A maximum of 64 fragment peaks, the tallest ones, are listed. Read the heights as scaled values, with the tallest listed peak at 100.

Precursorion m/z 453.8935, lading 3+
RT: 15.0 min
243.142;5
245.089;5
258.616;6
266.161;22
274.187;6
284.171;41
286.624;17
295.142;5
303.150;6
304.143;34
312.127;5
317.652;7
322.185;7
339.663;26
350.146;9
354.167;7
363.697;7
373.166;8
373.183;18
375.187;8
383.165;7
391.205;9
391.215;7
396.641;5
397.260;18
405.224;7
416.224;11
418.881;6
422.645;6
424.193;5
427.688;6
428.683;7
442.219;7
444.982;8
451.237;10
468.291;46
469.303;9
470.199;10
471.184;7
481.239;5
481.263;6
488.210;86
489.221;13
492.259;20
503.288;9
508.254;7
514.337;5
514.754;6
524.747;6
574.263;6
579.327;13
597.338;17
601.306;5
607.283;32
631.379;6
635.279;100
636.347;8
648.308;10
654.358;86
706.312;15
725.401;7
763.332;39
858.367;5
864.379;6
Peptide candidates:
1. DTRDFAGEAIHK - 50%
2. DTRDFAGEALHK - 50%
These differ only by I and L, which have the same mass.
Neutral mass: 1358.659 Da
Labelled peaks (top candidate): 284.171 = y2 +HK, 397.260 = y3 +I, 468.291 = y4 +A, 597.338 = y5 +E, 654.358 = y6 +G, 725.401 = y7 +A, 373.183 = b3 +DTR, 488.210 = b4 +D, 635.279 = b5 +F, 706.312 = b6 +A, 763.332 = b7 +G, 607.283 = b11++, 266.161 = y2-H2O, 579.327 = y5-H2O, 636.347 = y6-H2O, 470.199 = b4-H2O, 471.184 = b4-NH3, 373.166 = b7-H2O++, 322.185 = int. AIH

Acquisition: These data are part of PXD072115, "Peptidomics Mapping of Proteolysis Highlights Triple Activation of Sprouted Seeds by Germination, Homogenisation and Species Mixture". MS used: timsTOF Pro.